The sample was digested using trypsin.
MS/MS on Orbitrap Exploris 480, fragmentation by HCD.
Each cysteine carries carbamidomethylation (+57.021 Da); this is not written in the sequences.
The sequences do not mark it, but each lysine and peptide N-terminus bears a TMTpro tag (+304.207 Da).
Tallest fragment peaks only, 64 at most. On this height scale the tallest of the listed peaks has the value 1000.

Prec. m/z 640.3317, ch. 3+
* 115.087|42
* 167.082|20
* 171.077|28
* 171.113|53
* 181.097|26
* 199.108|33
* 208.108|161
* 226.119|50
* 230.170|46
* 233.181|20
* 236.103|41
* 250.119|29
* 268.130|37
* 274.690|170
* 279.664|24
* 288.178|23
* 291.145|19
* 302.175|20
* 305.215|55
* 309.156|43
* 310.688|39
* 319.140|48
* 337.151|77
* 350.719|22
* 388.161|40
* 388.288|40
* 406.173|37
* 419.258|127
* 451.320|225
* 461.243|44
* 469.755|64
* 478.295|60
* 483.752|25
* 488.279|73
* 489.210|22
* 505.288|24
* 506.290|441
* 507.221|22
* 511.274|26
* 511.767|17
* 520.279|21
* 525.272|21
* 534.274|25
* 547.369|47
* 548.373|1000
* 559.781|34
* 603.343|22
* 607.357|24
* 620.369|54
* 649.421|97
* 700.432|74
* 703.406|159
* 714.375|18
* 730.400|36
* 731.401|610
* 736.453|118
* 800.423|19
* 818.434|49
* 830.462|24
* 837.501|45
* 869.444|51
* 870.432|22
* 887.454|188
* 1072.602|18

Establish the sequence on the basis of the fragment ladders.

Charge 3+ and m/z 640.3317 put the neutral mass of the precursor at 1917.973 Da.

Stepping through the y ions from the C-terminus, beginning from water plus a proton (19.018):
y1 451.320: +432.302 = K(+304.21)
y2 548.373: +97.053 = P
y3 649.421: +101.048 = T
y4 736.453: +87.032 = S
y5 837.501: +101.048 = T
From: last y ion; to: whole peptide (MH+); difference: 1081.48 = a stretch of undetermined residues

Series: b; read from: N-terminus; start: a proton (1.007):
b1 419.258: +418.251 = N with the terminal +304.21
b2 506.290: +87.032 = S
b3 603.343: +97.053 = P
b4 731.401: +128.058 = Q
b5 818.434: +87.033 = S

From b 818.434, y 837.501 and the neutral mass: 264.05 = a stretch of undetermined residues

That gives NSPQS{264.05}TSTPK; these steps do not settle the rest.

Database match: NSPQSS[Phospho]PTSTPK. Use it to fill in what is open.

264.05 = S[Phospho]P (calculated 264.051)
Peptide mass: 1917.969 Da (calculated).

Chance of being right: 0.98
Peak annotations:
| m/z | ion |
|---|---|
| 171.113 | internal PT-CO |
| 181.097 | internal PT-H2O |
| 199.108 | internal PT |
| 226.119 | internal PQ |
| 274.690 | y2++ |
| 305.215 | intact tag |
| 419.258 | b1 |
| 451.320 | y1 |
| 478.295 | a2 |
| 488.279 | b2-H2O |
| 506.290 | b2 |
| 548.373 | y2 |
| 603.343 | b3 |
| 649.421 | y3 |
| 703.406 | a4 |
| 714.375 | b4-NH3 |
| 731.401 | b4 |
| 736.453 | y4 |
| 800.423 | b5-H2O |
| 818.434 | b5 |
| 837.501 | y5 |
| 887.454 | b6-H3PO4 |